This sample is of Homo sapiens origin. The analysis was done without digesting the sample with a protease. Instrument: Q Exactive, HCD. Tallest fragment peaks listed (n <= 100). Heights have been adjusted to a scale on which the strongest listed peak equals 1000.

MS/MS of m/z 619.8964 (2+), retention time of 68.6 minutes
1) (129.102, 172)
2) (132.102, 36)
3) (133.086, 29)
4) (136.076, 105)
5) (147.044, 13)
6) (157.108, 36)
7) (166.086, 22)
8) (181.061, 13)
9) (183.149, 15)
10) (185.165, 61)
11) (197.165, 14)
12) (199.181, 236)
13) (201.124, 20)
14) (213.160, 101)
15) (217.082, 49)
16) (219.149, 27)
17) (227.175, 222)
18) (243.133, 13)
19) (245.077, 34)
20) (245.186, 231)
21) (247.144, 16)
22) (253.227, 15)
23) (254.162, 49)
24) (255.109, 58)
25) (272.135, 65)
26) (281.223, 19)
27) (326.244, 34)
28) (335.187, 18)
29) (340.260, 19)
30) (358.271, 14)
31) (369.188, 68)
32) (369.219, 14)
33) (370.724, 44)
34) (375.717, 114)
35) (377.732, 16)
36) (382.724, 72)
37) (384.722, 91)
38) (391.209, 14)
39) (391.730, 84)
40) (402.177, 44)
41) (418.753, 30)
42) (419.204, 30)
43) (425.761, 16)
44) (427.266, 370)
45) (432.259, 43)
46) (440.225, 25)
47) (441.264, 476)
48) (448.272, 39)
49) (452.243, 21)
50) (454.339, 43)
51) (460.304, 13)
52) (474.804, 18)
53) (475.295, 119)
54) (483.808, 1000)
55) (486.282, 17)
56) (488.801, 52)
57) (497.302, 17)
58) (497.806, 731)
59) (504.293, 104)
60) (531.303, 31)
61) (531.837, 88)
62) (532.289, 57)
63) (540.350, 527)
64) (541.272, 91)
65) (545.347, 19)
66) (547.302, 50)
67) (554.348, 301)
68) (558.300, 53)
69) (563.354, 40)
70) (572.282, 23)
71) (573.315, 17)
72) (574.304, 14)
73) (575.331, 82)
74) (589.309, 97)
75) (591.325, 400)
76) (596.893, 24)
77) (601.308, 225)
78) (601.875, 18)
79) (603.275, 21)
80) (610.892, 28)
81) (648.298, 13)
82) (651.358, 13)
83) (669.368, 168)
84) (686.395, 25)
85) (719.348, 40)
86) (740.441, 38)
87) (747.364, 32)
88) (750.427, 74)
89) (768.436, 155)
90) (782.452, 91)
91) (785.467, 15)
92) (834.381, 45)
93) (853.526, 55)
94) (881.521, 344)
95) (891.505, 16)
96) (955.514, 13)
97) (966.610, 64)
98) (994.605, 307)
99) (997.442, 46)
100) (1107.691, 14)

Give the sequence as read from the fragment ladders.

Precursor at m/z 619.8964 and 2+, hence neutral mass 1237.778 Da.

From a start of water plus a proton (19.018), the y ions read from the C-terminal end:
y1 132.102: +113.084 = L/I
y2 245.186: +113.084 = L/I
y3 358.271: +113.085 = L/I
Spacing between the final y ion and MH+: 880.51 = a gap, left open

Reading the b ions from the N-terminus, with a proton (1.007) as the start:
b2 254.162: +253.155 = a gap that may be P + R (this step gives no order)
b3 369.188: +115.026 = D
b4 440.225: +71.037 = A
b5 541.272: +101.047 = T
b6 669.368: +128.096 = K
b7 768.436: +99.068 = V
b8 881.521: +113.085 = L/I
b9 994.605: +113.084 = L/I
b10 1107.691: +113.086 = L/I
Whole peptide (MH+, less water) minus the last b ion: 113.08 = L/I

These singly charged ions give only part of the sequence: <gap 253.155>DATKVLLLL. Read L as L or I.

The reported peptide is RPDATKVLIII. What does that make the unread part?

The gap of 253.155 is RP, calculated 253.154.
Peptide mass: 1237.776 Da (calculated).

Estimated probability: 0.99
Assigned peaks: 132.102 y1; 227.175 y2-H2O; 245.186 y2; 254.162 b2; 326.244 internal VLI; 335.187 b6++; 340.260 y3-H2O; 358.271 y3; 369.188 b3; 375.717 b7-H2O++; 384.722 b7++; 432.259 b8-H2O++; 440.225 b4; 441.264 b8++; 454.339 internal KVLI; 488.801 b9-H2O++; 497.806 b9++; 541.272 b5; 545.347 b10-H2O++; 554.348 b10++; 610.892 precursor-H2O++; 651.358 b6-H2O; 669.368 b6; 740.441 a7; 750.427 b7-H2O; 768.436 b7; 853.526 a8; 881.521 b8; 966.610 a9; 994.605 b9; 1107.691 b10